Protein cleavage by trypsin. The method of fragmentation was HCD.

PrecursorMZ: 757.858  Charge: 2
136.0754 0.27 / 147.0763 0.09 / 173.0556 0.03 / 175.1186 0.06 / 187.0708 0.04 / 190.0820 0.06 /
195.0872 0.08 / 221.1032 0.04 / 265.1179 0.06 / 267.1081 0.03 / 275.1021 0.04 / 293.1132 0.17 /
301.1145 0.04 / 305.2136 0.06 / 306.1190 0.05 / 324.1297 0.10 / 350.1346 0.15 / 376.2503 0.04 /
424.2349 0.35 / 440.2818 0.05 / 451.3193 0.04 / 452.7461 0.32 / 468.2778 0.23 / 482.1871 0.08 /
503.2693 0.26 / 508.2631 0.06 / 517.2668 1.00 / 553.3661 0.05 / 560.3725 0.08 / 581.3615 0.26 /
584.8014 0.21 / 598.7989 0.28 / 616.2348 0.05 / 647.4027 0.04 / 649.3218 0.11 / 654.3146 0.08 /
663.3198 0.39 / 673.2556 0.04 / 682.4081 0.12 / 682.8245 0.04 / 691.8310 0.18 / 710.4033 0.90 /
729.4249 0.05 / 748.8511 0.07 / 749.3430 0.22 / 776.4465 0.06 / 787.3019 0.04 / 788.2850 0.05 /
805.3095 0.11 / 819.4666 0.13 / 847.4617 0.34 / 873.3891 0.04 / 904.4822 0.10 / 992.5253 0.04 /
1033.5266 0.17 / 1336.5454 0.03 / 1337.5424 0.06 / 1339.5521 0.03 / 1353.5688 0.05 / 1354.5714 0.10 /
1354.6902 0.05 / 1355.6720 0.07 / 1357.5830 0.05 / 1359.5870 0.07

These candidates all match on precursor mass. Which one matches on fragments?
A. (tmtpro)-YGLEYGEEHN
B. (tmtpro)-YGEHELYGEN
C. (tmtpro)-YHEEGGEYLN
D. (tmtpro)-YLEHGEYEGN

Candidate D, (tmtpro)-YLEHGEYEGN.

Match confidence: 99%
Interpreted peaks:
immonium Y: 136.0754
y(2)-NH3+: 173.0556
int. GE: 187.0708
y(2)+: 190.0820
int. HG: 195.0872
int. EY-CO: 265.1179
int. EH: 267.1081
int. EY-H2O: 275.1021
int. EY: 293.1132
y(3)-H2O+: 301.1145
whole tag: 305.2136
int. EHG-H2O: 306.1190
int. EHG: 324.1297
int. GEY: 350.1346
a(1)+: 440.2818
b(5)++: 452.7461
b(1)+: 468.2778
y(4)+: 482.1871
b(6)-H2O++: 508.2631
b(6)++: 517.2668
a(2)+: 553.3661
b(2)+: 581.3615
b(7)++: 598.7989
b(8)-H2O++: 654.3146
b(8)++: 663.3198
a(3)+: 682.4081
b(9)-H2O++: 682.8245
b(9)++: 691.8310
b(3)+: 710.4033
p-H2O++: 748.8511
p-NH3++: 749.3430
y(7)-H2O+: 787.3019
y(7)-NH3+: 788.2850
y(7)+: 805.3095
a(4)+: 819.4666
b(4)+: 847.4617
b(5)+: 904.4822
b(6)+: 1033.5266